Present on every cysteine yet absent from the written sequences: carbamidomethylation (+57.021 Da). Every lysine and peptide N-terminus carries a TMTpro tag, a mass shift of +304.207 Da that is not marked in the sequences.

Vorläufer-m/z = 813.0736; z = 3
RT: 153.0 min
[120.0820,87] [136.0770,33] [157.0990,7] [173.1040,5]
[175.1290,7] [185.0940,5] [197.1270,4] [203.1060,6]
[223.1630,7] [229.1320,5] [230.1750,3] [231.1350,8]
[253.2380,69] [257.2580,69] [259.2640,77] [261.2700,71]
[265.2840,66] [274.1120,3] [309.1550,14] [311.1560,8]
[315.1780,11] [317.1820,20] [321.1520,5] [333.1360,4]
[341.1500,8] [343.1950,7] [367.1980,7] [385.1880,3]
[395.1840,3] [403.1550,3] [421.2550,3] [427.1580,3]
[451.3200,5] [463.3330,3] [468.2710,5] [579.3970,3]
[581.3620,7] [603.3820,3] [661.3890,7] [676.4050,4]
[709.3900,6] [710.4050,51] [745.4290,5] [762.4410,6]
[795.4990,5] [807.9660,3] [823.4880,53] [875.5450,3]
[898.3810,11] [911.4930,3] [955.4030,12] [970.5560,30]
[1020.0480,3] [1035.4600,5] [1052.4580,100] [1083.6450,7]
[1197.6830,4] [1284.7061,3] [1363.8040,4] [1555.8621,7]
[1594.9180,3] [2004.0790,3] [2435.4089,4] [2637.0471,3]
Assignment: YIELFLNSTPGGGSGMGGYGR - 99%
Molecular formula: C102[13C]7H166N26[15N]2O33S
Theoretical neutral mass: 2436.2068 Da
Mass error: -3.2 ppm
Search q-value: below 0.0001
Stretches of unproven order: Y1-I2, G12-R21
Matched peaks:
[120.0820,87][immonium F] [136.0770,33][immonium Y] [157.0990,7][unassigned] [173.1040,5][unassigned]
[175.1290,7][unassigned] [185.0940,5][unassigned] [197.1270,4][unassigned] [203.1060,6][unassigned]
[223.1630,7][unassigned] [229.1320,5][unassigned] [230.1750,3][unassigned] [231.1350,8][unassigned]
[253.2380,69][unassigned] [257.2580,69][unassigned] [259.2640,77][unassigned] [261.2700,71][unassigned]
[265.2840,66][unassigned] [274.1120,3][unassigned] [309.1550,14][unassigned] [311.1560,8][unassigned]
[315.1780,11][unassigned] [317.1820,20][unassigned] [321.1520,5][unassigned] [333.1360,4][unassigned]
[341.1500,8][unassigned] [343.1950,7][unassigned] [367.1980,7][unassigned] [385.1880,3][unassigned]
[395.1840,3][unassigned] [403.1550,3][unassigned] [421.2550,3][unassigned] [427.1580,3][unassigned]
[451.3200,5][unassigned] [463.3330,3][unassigned] [468.2710,5][unassigned] [579.3970,3][unassigned]
[581.3620,7][b2] [603.3820,3][unassigned] [661.3890,7][unassigned] [676.4050,4][unassigned]
[709.3900,6][unassigned] [710.4050,51][b3] [745.4290,5][unassigned] [762.4410,6][unassigned]
[795.4990,5][unassigned] [807.9660,3][unassigned] [823.4880,53][b4] [875.5450,3][unassigned]
[898.3810,11][y10] [911.4930,3][unassigned] [955.4030,12][y11] [970.5560,30][b5]
[1020.0480,3][unassigned] [1035.4600,5][unassigned] [1052.4580,100][y12] [1083.6450,7][b6]
[1197.6830,4][b7] [1284.7061,3][b8] [1363.8040,4][unassigned] [1555.8621,7][unassigned]
[1594.9180,3][unassigned] [2004.0790,3][unassigned] [2435.4089,4][unassigned] [2637.0471,3][unassigned]

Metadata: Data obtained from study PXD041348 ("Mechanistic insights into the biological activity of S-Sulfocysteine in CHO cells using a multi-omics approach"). Source organism: Cricetulus griseus. Sample conditions: run type: fraction series; strain: CHO-K1 GS; material: cells; extract: tryptic peptides, high pH reversed-phase fraction; fraction: fraction 4. Enzymatic digestion was performed using trypsin. The mass spectrometer was timsTOF Pro.